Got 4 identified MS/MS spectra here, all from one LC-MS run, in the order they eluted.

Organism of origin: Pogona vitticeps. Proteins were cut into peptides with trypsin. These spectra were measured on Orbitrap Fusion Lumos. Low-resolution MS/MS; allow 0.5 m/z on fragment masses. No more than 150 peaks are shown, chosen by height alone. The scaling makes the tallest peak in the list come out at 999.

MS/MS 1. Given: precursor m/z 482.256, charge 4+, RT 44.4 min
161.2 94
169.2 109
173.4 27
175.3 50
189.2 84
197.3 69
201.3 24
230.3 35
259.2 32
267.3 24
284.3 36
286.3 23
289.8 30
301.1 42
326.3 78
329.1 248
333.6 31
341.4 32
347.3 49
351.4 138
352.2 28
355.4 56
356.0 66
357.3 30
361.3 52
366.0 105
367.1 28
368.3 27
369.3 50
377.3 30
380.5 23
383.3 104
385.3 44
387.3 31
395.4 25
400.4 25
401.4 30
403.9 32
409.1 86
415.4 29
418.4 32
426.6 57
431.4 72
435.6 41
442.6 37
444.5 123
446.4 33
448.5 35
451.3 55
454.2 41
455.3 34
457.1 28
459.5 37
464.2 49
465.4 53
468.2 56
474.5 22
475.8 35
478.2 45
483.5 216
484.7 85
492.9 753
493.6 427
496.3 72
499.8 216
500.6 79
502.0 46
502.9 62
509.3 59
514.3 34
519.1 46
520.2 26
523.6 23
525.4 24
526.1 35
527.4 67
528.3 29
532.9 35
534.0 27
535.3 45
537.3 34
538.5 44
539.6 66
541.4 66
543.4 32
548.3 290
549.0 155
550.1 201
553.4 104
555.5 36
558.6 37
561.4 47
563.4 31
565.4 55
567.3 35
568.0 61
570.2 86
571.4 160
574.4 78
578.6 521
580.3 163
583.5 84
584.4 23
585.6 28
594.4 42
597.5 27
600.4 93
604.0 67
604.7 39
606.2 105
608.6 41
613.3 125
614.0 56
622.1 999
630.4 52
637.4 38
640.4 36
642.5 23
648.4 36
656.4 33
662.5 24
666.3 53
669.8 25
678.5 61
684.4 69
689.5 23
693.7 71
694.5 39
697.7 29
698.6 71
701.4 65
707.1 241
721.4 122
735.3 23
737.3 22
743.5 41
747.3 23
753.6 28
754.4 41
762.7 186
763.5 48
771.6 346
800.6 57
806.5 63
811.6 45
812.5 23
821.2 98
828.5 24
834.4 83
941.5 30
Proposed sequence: TSPVEGLSGNPADLEKRR [high]
Matched intensity: 36%
Taxon: Pogona vitticeps
Peak identities:
701.4  y5
351.4  y5++
444.5  y7++
492.9  y8++
550.1  y9++
578.6  y10++
622.1  y11++
707.1  y13++
771.6  y14++
821.2  y15++
580.3  y16+++
189.2  b2
385.3  b4
514.3  b5
828.5  b9
553.4  b6-H2O
161.2  a2
409.1  y6++ or y11-H2O+++
571.4  b6 or y4-NH3

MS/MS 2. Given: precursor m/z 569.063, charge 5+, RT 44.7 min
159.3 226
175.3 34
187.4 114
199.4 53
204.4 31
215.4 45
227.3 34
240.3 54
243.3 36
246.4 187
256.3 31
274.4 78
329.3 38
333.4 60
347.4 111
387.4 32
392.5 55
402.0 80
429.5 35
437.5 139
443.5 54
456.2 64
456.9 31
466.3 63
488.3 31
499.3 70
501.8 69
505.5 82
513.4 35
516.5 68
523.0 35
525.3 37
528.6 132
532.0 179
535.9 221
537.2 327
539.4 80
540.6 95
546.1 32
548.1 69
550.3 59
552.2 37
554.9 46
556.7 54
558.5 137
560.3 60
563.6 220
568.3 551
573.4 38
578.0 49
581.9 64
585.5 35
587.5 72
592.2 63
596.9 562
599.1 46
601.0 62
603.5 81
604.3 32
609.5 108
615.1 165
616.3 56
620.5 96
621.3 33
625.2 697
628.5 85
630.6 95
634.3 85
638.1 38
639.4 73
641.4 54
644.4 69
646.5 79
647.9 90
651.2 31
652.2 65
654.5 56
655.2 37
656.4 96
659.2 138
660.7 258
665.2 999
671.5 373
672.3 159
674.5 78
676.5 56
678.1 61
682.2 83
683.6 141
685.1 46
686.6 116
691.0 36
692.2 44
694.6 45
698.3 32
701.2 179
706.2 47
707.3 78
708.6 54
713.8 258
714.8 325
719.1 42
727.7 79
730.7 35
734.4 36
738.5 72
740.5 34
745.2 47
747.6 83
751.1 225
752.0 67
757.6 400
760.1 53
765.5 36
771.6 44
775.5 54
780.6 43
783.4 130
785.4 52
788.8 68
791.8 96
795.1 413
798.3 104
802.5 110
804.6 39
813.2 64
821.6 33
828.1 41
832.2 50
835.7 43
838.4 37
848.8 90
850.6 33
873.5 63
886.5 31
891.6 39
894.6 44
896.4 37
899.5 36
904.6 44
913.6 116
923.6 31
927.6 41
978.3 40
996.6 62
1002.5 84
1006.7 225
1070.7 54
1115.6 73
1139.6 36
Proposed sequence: DAC[Carbamidomethyl]IIEKGEENC[Carbamidomethyl]GHLIEAHKAC[Carbamidomethyl]MR [high]
Matched intensity: 25%
Taxon: Pogona vitticeps
Peak identities:
537.2  y4
665.2  y5
802.5  y6
873.5  y7
437.5  y7++
1002.5  y8
1115.6  y9
558.5  y9++
683.6  y11++
791.8  y13++
528.6  y13+++
848.8  y14++
913.6  y15++
609.5  y15+++
1006.7  y17++
671.5  y17+++
795.1  y20+++
630.6  b11++
798.3  b14-H2O++

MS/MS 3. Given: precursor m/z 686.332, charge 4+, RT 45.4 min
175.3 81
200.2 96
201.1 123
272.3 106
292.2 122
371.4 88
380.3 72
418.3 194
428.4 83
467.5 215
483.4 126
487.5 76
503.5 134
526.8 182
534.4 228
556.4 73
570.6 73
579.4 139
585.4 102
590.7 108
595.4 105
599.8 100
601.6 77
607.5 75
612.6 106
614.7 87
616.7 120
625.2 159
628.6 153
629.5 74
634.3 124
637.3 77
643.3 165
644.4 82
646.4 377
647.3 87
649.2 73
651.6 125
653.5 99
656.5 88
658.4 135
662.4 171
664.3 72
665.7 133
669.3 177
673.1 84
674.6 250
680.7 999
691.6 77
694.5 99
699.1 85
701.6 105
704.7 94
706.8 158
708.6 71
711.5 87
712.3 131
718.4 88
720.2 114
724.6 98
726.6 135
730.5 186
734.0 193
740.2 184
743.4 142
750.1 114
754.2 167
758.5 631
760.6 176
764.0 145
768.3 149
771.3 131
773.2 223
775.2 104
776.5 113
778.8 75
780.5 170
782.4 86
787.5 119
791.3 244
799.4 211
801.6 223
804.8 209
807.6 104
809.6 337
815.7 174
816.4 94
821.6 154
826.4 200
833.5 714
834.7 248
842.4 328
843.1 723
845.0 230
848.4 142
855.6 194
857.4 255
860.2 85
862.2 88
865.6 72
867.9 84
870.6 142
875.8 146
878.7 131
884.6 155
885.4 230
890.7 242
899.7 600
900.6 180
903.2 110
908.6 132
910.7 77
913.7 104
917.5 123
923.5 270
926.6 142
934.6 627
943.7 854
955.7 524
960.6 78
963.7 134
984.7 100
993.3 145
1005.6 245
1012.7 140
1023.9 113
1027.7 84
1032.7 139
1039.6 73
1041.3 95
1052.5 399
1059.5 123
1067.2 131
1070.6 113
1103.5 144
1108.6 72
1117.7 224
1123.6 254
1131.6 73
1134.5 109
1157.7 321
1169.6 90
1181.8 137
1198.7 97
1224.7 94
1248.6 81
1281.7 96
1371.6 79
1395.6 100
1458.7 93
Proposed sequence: YKTSYDVSDSGQLEHVHRPDPIQA [high]
Matched intensity: 20%
Taxon: Pogona vitticeps
Peak identities:
428.4  y4
1032.7  y9
1169.6  y10
842.4  y15++
899.7  y16++
943.7  y17++
993.3  y18++
292.2  b2
643.3  b5
758.5  b6
857.4  b7
1059.5  b9
787.5  b14++
833.5  y15-H2O++
934.6  y17-H2O++
644.4  b5 13C

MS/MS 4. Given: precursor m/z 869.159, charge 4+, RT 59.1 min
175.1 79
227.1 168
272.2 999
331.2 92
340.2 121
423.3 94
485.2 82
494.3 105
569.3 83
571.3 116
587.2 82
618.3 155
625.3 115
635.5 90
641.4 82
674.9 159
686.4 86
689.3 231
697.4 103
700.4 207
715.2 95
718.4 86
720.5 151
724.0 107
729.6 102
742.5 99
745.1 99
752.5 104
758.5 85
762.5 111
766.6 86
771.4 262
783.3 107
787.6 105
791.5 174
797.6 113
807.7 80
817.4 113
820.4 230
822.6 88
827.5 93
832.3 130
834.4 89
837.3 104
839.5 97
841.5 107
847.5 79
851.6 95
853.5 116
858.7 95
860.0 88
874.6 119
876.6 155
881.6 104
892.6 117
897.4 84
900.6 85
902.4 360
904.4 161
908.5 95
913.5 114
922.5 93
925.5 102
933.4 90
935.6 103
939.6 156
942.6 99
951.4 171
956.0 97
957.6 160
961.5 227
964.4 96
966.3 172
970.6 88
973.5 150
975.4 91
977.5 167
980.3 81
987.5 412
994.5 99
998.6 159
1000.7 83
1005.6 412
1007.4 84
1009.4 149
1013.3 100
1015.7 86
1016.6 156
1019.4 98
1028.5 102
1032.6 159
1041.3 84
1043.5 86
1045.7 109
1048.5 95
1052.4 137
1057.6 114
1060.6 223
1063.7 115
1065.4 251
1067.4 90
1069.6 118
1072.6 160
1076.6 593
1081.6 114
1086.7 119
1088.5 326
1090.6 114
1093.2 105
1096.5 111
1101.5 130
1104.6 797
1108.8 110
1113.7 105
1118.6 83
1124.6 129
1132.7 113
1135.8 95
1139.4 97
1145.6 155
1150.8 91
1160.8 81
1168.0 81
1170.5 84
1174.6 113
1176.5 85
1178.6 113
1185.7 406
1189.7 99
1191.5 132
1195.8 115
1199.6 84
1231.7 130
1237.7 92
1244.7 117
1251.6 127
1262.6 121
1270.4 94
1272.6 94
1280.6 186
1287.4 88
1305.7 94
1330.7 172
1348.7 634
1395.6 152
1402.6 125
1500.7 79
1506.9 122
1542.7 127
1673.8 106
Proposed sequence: GSQQYRALTVPELTQQMFDSKNMMAAC[Carbamidomethyl]DPR [fairly high]
Matched intensity: 31%
Peak identities:
175.1  y1
272.2  y2
618.3  y5
689.3  y6
820.4  y7
951.4  y8
1065.4  y9
1280.6  y11
1395.6  y12
1542.7  y13
1673.8  y14
1072.6  y18++
1185.7  y20++
720.5  b6
791.5  b7
904.4  b8
1005.6  b9
1104.6  b10
1330.7  b12
933.4  y8-H2O
987.5  b9-H2O
1088.5  b19-H2O++
1076.6  a10
1176.5  y10-NH3 or y20-H2O++